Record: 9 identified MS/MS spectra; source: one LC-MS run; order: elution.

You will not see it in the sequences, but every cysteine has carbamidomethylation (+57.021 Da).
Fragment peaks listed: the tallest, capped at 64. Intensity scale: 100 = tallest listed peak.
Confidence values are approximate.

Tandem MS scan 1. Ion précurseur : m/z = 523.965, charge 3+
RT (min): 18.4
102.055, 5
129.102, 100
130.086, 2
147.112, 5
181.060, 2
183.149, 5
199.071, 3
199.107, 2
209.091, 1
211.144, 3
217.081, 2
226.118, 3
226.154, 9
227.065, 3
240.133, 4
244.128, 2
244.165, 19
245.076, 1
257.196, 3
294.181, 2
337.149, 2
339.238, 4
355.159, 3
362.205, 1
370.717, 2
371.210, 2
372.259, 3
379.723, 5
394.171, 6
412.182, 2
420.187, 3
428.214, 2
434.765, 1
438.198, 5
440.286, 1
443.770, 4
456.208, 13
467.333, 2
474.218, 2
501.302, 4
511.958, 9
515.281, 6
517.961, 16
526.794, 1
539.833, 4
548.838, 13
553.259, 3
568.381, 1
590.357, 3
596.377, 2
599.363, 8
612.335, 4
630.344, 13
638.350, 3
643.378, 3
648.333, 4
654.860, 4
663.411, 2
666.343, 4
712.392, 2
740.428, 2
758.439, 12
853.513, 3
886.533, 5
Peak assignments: 147.112 y1 | 244.165 y2 | 372.259 y3 | 501.302 y4 | 630.344 y5 | 758.439 y6 | 379.723 y6²⁺ | 886.533 y7 | 443.770 y7²⁺ | 548.838 y9²⁺ | 599.363 y10²⁺ | 663.411 y11²⁺ | 245.076 b2 | 474.218 b4 | 712.392 b12²⁺ | 129.102 y1-H2O | 130.086 y1-NH3 | 226.154 y2-H2O | 612.335 y5-H2O | 740.428 y6-H2O | 370.717 y6-H2O²⁺ | 371.210 y6-NH3²⁺ | 434.765 y7-H2O²⁺ | 539.833 y9-H2O²⁺ | 590.357 y10-H2O²⁺ | 227.065 b2-H2O | 355.159 b3-H2O | 456.208 b4-H2O | 553.259 b5-H2O | 666.343 b6-H2O | 654.860 b11-H2O²⁺ | 102.055 a1 | 217.081 a2 | 517.961 precursor-H2O³⁺ | 183.149 internal PI-CO | 199.107 internal TP | 211.144 internal PI | 244.128 internal DK | 257.196 internal KK | 339.238 internal PIK | 440.286 internal KTPI | 467.333 internal PIKK | 515.281 internal KKEE | 596.377 internal PIKKE
Peptide call: EDKTPIKKEEKPK
Chance of being right: 0.99
Not ruled out: none found
Measured neutral mass: 1568.873 Da

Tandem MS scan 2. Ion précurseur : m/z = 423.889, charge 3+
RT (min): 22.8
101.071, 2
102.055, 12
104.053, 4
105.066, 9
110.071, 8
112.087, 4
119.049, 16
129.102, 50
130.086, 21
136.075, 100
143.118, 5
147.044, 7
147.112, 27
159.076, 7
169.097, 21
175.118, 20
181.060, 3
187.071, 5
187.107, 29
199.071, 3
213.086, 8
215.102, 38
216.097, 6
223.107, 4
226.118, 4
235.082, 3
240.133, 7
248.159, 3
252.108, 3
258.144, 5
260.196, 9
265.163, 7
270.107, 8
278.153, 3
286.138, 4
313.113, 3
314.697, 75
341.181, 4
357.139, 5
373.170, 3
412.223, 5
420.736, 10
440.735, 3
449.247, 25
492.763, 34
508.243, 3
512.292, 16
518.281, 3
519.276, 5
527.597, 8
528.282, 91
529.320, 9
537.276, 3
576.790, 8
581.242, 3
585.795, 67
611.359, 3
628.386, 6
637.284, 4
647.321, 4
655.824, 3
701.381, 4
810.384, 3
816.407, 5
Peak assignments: 175.118 y1 | 529.320 y4 | 265.163 y4²⁺ | 628.386 y5 | 314.697 y5²⁺ | 420.736 y7²⁺ | 449.247 y8²⁺ | 492.763 y9²⁺ | 528.282 y10²⁺ | 585.795 y11²⁺ | 215.102 b2 | 286.138 b3 | 373.170 b4 | 512.292 y4-NH3 | 611.359 y5-NH3 | 412.223 y7-NH3²⁺ | 440.735 y8-NH3²⁺ | 519.276 y10-H2O²⁺ | 576.790 y11-H2O²⁺ | 187.107 a2 | 258.144 a3 | 159.076 internal AS | 187.071 internal DA | 213.086 internal PD | 216.097 internal ASG | 270.107 internal GPD | 357.139 internal SGPD | 112.087 Imm-R-NH3
Peptide call: VDASGPDVPTRR
Chance of being right: 0.99
Not ruled out: none found
Measured neutral mass: 1268.645 Da

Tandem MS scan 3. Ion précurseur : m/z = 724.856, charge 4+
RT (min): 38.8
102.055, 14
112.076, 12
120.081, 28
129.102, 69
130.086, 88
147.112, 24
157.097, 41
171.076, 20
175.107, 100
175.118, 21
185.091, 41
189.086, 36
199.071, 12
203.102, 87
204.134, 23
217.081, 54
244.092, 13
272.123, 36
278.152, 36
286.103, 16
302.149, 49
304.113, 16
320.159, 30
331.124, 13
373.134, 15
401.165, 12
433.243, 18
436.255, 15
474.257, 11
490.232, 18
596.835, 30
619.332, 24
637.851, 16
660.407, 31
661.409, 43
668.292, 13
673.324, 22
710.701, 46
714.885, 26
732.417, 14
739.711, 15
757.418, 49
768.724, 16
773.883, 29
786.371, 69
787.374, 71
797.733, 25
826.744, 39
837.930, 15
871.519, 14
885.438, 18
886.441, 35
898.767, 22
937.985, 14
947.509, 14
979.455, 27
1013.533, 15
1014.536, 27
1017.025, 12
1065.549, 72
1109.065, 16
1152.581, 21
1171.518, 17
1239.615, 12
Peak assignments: 175.118 y1 | 619.332 y5 | 732.417 y6 | 947.509 y8 | 474.257 y8²⁺ | 773.883 y14²⁺ | 837.930 y15²⁺ | 937.985 y17²⁺ | 1017.025 y19²⁺ | 1065.549 y20²⁺ | 710.701 y20³⁺ | 1109.065 y21²⁺ | 739.711 y21³⁺ | 1152.581 y22²⁺ | 768.724 y22³⁺ | 797.733 y23³⁺ | 1239.615 y24²⁺ | 826.744 y24³⁺ | 898.767 y26³⁺ | 203.102 b2 | 185.091 b2-H2O | 272.123 b3-H2O | 401.165 b4-H2O | 175.107 a2 | 286.103 internal SES-H2O | 304.113 internal SES | 102.055 Imm-E
Peptide call: TTSESSSSPSASLKGPTSQESQLNAMKR
Chance of being right: 0.99
Not ruled out: none found
Measured neutral mass: 2895.395 Da

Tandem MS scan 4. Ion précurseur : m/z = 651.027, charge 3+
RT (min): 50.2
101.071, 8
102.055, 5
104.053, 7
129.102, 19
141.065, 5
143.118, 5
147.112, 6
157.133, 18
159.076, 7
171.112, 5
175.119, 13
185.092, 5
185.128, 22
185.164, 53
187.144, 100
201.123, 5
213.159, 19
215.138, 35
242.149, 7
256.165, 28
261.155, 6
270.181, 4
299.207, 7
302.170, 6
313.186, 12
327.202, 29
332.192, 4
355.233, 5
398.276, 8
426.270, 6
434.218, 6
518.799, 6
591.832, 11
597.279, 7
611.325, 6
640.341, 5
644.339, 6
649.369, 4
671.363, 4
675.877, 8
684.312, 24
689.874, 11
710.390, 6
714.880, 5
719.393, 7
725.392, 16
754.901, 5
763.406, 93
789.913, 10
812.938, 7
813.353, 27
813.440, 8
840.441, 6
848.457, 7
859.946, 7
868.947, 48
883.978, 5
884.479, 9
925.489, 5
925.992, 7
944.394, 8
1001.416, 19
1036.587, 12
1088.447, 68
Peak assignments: 147.112 y1 | 261.155 y3 | 332.192 y4 | 644.339 y8 | 671.363 y15²⁺ | 714.880 y16²⁺ | 763.406 y17²⁺ | 812.938 y18²⁺ | 848.457 y19²⁺ | 883.978 y20²⁺ | 185.128 b2 | 256.165 b3 | 327.202 b4 | 426.270 b5 | 129.102 y1-H2O | 725.392 y9-H2O | 157.133 a2 | 299.207 a4 | 398.276 a5 | 242.149 internal AAV | 355.233 internal LAAV | 101.071 Imm-Q | 813.440 y18²⁺ M+1 | 884.479 y20²⁺ M+1
Peptide call: ALAAVPSAGSVQRVPSGAAGGK
Chance of being right: 0.90
Not ruled out: none found
Measured neutral mass: 1950.059 Da
Probably mixed in: VLGTEAVQDPTKVEAHVR, charge 3, m/z 650.35; its peaks: 175.119 y1 | 213.159 b2 | 270.181 b3 | 611.325 y5 | 710.390 y6 | 1036.587 y9

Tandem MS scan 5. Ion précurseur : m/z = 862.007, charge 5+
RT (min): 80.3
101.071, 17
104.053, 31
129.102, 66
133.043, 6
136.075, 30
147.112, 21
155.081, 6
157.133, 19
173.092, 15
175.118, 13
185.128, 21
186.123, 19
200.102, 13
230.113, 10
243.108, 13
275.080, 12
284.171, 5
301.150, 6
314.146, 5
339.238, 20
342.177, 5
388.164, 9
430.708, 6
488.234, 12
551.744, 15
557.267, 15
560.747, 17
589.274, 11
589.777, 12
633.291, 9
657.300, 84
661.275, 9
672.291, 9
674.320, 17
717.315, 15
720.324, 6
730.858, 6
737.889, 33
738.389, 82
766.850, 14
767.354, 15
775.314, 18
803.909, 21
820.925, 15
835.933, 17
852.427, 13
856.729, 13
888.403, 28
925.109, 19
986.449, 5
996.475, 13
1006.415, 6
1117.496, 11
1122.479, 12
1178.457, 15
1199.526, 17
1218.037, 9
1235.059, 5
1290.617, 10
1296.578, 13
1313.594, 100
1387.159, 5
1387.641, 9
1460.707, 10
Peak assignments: 147.112 y1 | 284.171 y2 | 557.267 y5 | 672.291 y6 | 986.449 y9 | 1313.594 y12 | 657.300 y12²⁺ | 1218.037 y22²⁺ | 1387.159 y25²⁺ | 925.109 y25³⁺ | 661.275 b6 | 775.314 b7 | 388.164 b7²⁺ | 888.403 b8 | 560.747 b10²⁺ | 717.315 b13²⁺ | 766.850 b14²⁺ | 129.102 y1-H2O | 1199.526 y11-NH3 | 1296.578 y12-NH3 | 200.102 b4-H2O²⁺ | 551.744 b10-H2O²⁺ | 155.081 internal TA-H2O | 173.092 internal TA | 230.113 internal QT | 243.108 internal QN | 275.080 internal CN | 301.150 internal TAQ | 314.146 internal AQN | 339.238 internal PLK | 342.177 internal QNV | 101.071 Imm-Q | 104.053 Imm-M | 133.043 Imm-C(cam) | 136.075 Imm-Y | 767.354 b14²⁺ M+1
Peptide call: SSKNEDNIMTAQNVPLKPQTSGYTCNIPTESNLDSGEHK picked at isotope +1
Chance of being right: 0.90
Not ruled out: none found
Measured neutral mass: 4304.999 Da (M+1 peak)

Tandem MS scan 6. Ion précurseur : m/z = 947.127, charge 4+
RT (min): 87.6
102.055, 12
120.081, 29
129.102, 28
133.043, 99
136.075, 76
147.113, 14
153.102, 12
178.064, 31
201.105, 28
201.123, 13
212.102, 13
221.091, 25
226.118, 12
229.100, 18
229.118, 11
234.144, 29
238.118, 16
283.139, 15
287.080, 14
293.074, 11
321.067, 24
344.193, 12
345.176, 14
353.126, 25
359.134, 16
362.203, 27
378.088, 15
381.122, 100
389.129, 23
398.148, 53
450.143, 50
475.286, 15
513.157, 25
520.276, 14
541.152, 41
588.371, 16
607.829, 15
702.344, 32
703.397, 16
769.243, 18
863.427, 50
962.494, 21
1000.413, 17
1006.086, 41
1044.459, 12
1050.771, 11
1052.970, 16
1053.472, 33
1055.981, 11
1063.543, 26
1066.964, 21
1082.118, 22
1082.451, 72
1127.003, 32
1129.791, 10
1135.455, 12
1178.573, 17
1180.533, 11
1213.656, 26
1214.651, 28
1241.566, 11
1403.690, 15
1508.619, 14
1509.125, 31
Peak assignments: 147.113 y1 | 234.144 y2 | 362.203 y3 | 475.286 y4 | 588.371 y5 | 703.397 y6 | 863.427 y7 | 962.494 y8 | 1063.543 y9 | 1178.573 y10 | 1403.690 y12 | 702.344 y12²⁺ | 1055.981 y17²⁺ | 1508.619 y25²⁺ | 1006.086 y25³⁺ | 1082.118 y27³⁺ | 1135.455 y28³⁺ | 221.091 b2 | 381.122 b3 | 541.152 b4 | 769.243 b6 | 129.102 y1-H2O | 344.193 y3-H2O | 345.176 y3-NH3 | 353.126 a3 | 513.157 a4 | 201.105 internal PM-CO | 201.123 internal TV | 212.102 internal PN | 226.118 internal PQ | 229.100 internal PM | 229.118 internal DL | 283.139 internal PNA | 293.074 internal CC-CO | 321.067 internal CC | 378.088 internal GCC | 389.129 internal CPM | 133.043 Imm-C(cam) | 136.075 Imm-Y | 1082.451 y27³⁺ M+1 | 1509.125 y25²⁺ M+1
Peptide call: YGCCPMPNATCCSDHLHCCPQDTVCDLIQSK picked at isotope +1
Chance of being right: 0.90
Not ruled out: none found
Measured neutral mass: 3784.479 Da (M+1 peak)

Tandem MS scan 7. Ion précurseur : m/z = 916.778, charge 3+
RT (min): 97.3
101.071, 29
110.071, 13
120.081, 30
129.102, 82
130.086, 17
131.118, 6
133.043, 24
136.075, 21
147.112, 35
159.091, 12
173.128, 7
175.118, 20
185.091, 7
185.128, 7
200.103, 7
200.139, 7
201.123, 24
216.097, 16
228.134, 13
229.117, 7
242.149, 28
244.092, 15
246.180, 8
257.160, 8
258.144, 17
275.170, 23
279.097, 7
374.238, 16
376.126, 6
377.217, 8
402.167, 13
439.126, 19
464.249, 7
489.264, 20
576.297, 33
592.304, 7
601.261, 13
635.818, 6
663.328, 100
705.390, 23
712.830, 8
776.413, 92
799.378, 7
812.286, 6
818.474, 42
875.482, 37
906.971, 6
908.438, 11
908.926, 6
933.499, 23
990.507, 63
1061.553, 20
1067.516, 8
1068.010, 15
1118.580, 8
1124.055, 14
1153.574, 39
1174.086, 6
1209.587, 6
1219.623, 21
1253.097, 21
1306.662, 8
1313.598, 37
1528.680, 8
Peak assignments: 147.112 y1 | 275.170 y2 | 374.238 y3 | 489.264 y4 | 576.297 y5 | 663.328 y6 | 776.413 y7 | 875.482 y8 | 990.507 y9 | 1153.574 y10 | 1313.598 y11 | 1528.680 y13 | 377.217 b3 | 464.249 b4 | 592.304 b5 | 705.390 b6 | 818.474 b7 | 933.499 b8 | 1061.553 b9 | 1118.580 b10 | 1219.623 b11 | 1306.662 b12 | 129.102 y1-H2O | 130.086 y1-NH3 | 257.160 y2-H2O | 258.144 y2-NH3 | 173.128 internal LS-CO | 200.139 internal VQ-CO | 201.123 internal LS | 216.097 internal SQ | 228.134 internal VQ | 229.117 internal LD | 242.149 internal QL | 244.092 internal DQ | 279.097 internal YD | 376.126 internal SQC | 439.126 internal CYD | 101.071 Imm-Q | 120.081 Imm-F | 133.043 Imm-C(cam) | 136.075 Imm-Y
Peptide call: KFTSQLLDQGTSQCYDVLSSDVQK picked at isotope +1
Chance of being right: 0.90
Not ruled out: none found
Measured neutral mass: 2747.312 Da (M+1 peak)

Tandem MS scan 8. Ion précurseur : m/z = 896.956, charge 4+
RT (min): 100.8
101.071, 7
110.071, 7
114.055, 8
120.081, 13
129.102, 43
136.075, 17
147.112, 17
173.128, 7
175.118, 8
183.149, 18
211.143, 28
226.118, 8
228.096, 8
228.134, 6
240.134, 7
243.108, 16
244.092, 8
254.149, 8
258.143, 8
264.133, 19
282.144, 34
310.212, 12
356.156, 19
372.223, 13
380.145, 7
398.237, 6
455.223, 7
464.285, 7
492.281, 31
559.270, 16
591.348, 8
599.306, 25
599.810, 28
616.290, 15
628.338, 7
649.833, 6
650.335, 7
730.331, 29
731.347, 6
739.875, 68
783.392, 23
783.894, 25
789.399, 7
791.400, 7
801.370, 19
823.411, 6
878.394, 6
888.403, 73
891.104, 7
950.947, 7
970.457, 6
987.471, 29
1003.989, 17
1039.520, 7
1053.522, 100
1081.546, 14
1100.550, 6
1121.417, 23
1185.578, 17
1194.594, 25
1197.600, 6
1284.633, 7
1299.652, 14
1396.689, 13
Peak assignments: 147.112 y1 | 559.270 y5 | 616.290 y6 | 730.331 y7 | 801.370 y8 | 888.403 y9 | 987.471 y10 | 1100.550 y11 | 1197.600 y12 | 599.306 y12²⁺ | 1284.633 y13 | 739.875 y15²⁺ | 258.143 b2 | 1003.989 b20²⁺ | 1053.522 b21²⁺ | 129.102 y1-H2O | 240.134 b2-H2O | 455.223 b4-H2O | 783.392 b16-H2O²⁺ | 1185.578 b24-NH3²⁺ | 183.149 internal PL-CO | 211.143 internal PL | 228.134 internal QV | 243.108 internal ANG | 244.092 internal QD | 264.133 internal PPS-H2O | 282.144 internal PPS | 310.212 internal PLV | 492.281 internal PPSPL | 591.348 internal PPSPLV | 101.071 Imm-Q | 110.071 Imm-H | 599.810 y12²⁺ M+1 | 783.894 b16-H2O²⁺ M+1
Peptide call: EKSQDGGELTSPALGLASHQVPPSPLVSANGPGEEK picked at isotope +1
Chance of being right: 0.90
Not ruled out: none found
Measured neutral mass: 3583.795 Da (M+1 peak)

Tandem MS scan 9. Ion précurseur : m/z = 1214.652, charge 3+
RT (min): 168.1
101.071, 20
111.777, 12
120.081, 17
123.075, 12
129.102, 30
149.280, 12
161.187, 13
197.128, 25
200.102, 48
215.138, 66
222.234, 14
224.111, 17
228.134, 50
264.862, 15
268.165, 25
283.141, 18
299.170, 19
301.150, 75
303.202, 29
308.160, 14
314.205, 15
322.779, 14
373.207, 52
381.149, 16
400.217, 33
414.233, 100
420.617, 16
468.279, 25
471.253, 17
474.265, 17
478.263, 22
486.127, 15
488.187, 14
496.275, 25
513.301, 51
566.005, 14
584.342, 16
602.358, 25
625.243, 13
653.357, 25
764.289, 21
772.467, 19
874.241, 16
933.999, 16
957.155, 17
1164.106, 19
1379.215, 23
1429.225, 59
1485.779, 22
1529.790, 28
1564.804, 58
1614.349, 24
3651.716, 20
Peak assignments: 474.265 y4 | 602.358 y5 | 772.467 y7 | 1429.225 y26²⁺ | 1485.779 y27²⁺ | 1564.804 y29²⁺ | 1614.349 y30²⁺ | 215.138 b2 | 414.233 b4 | 513.301 b5 | 584.342 b6 | 129.102 y1-H2O | 197.128 b2-H2O | 268.165 b3-H2O | 496.275 b5-NH3 | 653.357 b7-H2O | 283.141 internal TAQ-H2O | 299.170 internal AQV | 301.150 internal TAQ | 373.207 internal ASLT | 400.217 internal TAQV | 471.253 internal TIQQ | 101.071 Imm-Q
Peptide call: LTAQVASLTSELTTLNATIQQQDQELAGLKQQAK picked at isotope +1
Chance of being right: 0.90
Not ruled out: none found
Measured neutral mass: 3640.934 Da (M+1 peak)

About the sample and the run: The sample under study is from Homo sapiens. The sample: method: strong cation exchange fractionation; extract: strong cation exchange peptide fraction; fraction: SCX fraction 5. The peptides come from proteins digested with trypsin. The technique used to fragment the peptides was HCD.